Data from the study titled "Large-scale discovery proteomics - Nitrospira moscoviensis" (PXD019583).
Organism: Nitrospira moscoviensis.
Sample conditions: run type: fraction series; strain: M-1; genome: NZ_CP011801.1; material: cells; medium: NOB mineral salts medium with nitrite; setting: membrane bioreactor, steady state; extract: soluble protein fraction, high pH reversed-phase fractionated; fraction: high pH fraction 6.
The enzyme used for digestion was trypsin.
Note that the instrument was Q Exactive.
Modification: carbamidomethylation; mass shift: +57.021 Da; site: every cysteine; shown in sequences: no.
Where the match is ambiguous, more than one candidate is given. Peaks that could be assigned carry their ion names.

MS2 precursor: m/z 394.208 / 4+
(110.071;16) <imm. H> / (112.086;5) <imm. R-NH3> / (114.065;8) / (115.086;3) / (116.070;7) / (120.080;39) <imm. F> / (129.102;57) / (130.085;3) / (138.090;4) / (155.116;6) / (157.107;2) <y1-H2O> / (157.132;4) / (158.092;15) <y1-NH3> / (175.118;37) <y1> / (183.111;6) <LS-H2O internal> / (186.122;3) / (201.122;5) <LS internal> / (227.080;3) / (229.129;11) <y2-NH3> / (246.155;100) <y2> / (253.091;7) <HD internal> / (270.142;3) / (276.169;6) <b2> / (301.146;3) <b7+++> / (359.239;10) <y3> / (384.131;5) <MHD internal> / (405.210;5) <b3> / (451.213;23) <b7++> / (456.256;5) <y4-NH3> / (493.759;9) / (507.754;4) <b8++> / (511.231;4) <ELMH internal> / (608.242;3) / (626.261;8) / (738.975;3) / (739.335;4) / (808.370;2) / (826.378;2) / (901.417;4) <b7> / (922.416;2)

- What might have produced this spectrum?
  {"FKELMHDLSNIAR": "near certain"}